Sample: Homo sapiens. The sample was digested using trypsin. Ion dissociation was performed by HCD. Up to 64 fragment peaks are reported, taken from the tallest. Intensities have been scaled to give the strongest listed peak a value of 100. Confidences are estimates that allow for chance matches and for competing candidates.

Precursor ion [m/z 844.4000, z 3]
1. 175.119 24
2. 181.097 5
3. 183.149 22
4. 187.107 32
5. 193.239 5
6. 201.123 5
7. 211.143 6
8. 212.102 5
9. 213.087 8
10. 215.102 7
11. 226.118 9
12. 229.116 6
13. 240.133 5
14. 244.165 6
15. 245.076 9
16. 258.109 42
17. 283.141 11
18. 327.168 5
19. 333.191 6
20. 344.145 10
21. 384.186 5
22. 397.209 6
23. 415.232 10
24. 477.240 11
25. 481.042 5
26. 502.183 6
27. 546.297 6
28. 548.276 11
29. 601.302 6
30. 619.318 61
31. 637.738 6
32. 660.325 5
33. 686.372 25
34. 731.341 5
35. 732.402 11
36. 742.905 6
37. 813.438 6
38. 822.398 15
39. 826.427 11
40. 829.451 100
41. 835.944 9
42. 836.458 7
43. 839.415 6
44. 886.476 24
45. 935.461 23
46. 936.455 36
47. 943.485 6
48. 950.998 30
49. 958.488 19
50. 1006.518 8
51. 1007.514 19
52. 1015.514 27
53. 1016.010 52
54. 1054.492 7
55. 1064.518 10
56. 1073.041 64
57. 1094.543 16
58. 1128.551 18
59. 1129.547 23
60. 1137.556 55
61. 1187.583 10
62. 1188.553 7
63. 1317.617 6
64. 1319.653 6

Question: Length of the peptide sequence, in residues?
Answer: 21 amino acid residues.

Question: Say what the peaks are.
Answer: y(1) +R at 175.119; y(4) +STN at 477.240; y(5) +A at 548.276; y(6) +A at 619.318; y(7) +I at 732.402; y(8) +P at 829.451; y(8)++ at 415.232; y(9) +E at 958.488; y(12)++ +REK at 686.372; y(13)++ +I at 742.905; y(14)++ +W at 835.944; y(15)++ +T at 886.476; y(16)++ +E at 950.998; y(17)++ +E at 1015.514; y(18)++ +D at 1073.041; y(19)++ +E at 1137.556; b(2) +[Carbamyl]-DV at 258.109; b(4) +ED at 502.183; y(6)-H2O at 601.302; y(17)-H2O++ at 1006.518; y(18)-NH3++ at 1064.518; y(19)-H2O++ at 1128.551; int(PI-CO) at 183.149; int(PI) at 211.143; int(ED) at 245.076; int(VED) at 344.145; y(17)++ isotope at 1016.010

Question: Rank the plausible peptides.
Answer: [Carbamyl]-DVEDEETWIREKEPIAASTNR
Match confidence: probable
Close rivals: none in contention

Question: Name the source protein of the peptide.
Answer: Spectrin alpha chain, non-erythrocytic 1 (SPTAN1, Q13813), residues 792 to 812.

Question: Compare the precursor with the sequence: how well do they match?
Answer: The m/z should be 844.4051 in theory, so the error is -6.1 ppm.

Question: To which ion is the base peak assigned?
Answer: m/z 829.451 is assigned as y(8), that is, the last 8 residues (PIAASTNR), charge 1+.

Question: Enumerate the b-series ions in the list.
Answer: b2 and b4.